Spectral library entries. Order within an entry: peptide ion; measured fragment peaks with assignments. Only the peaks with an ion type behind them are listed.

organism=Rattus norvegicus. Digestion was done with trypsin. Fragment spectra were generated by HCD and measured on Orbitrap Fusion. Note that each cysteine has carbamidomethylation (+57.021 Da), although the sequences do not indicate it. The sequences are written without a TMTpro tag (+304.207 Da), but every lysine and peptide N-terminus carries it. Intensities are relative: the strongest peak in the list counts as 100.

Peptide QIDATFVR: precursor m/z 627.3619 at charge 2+
(833.469,12) [b5];
(816.461,9) [b5-H2O isotope];
(815.457,9) [b5-H2O];
(732.422,7) [b4];
(708.367,7) [y6];
(661.384,39) [b3];
(593.340,100) [y5];
(575.329,7) [y5-H2O];
(546.356,6) [b2];
(522.304,7) [y4];
(433.273,35) [b1];
(421.256,7) [y3];
(405.278,10) [a1];
(404.229,8) [y3-NH3];
(305.214,20) [whole tag];
(274.187,9) [y2];
(257.161,17) [y2-NH3];
(175.119,100) [y1];
(158.092,15) [y1-NH3];
(157.108,5) [y1-H2O];
(120.081,34) [F immonium]
Conf.: 0.99

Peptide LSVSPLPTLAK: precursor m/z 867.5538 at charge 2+
(1130.711,9) [y8];
(1043.679,25) [y7];
(902.572,31) [b6 isotope];
(901.568,27) [b6];
(873.574,7) [a6];
(833.542,88) [y5];
(788.484,6) [b5];
(691.431,79) [b4];
(673.421,9) [b4-H2O];
(635.442,24) [y3];
(604.400,54) [b3];
(586.389,19) [b3-H2O];
(576.404,15) [a3];
(522.357,62) [y2];
(505.331,69) [b2];
(487.321,15) [b2-H2O];
(477.336,7) [a2];
(451.321,100) [y1];
(418.299,84) [b1];
(390.304,36) [a1];
(383.229,6) [int. PTLA];
(305.215,88) [whole tag];
(298.177,7) [int. SPL];
(199.108,10) [int. PT]
Conf.: 0.99

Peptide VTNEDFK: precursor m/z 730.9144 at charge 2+
(1057.548,32) [y6];
(1010.511,13) [b6];
(982.516,6) [a6];
(956.501,13) [y5];
(938.488,3) [y5-H2O];
(863.442,68) [b5];
(846.416,4) [b5-NH3];
(842.457,15) [y4];
(824.447,4) [y4-H2O];
(748.416,19) [b4];
(722.406,5) [p-NH3 2+];
(721.909,5) [p-H2O 2+];
(720.420,8) [a4];
(713.415,29) [y3];
(619.373,16) [b3];
(598.388,79) [y2];
(591.379,4) [a3];
(505.330,23) [b2];
(460.167,6) [int. TNED];
(451.320,63) [y1];
(404.283,100) [b1];
(376.288,55) [a1];
(305.214,65) [whole tag];
(216.098,3) [int. TN]
Conf.: 0.99

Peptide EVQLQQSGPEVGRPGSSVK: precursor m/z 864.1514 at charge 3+
(1561.869,9) [y13 isotope];
(1560.864,8) [y13];
(1474.834,10) [y12 isotope];
(1473.829,7) [y12];
(1190.716,7) [y9];
(1117.619,7) [b7];
(1079.601,15) [y18 2+ isotope];
(1079.103,7) [y18 2+];
(1030.580,20) [b6];
(966.037,10) [y16 2+ isotope];
(965.535,7) [y16 2+];
(902.525,18) [b5];
(878.525,29) [y6];
(858.147,7) [p-H2O 3+];
(780.936,9) [y13 2+];
(774.467,27) [b4];
(737.419,8) [y12 2+];
(661.383,52) [b3];
(595.862,8) [y9 2+];
(533.325,39) [b2];
(505.330,9) [a2];
(451.320,50) [y1];
(439.767,9) [y6 2+];
(434.257,100) [b1];
(406.262,16) [a1];
(305.214,30) [whole tag]
Conf.: 0.99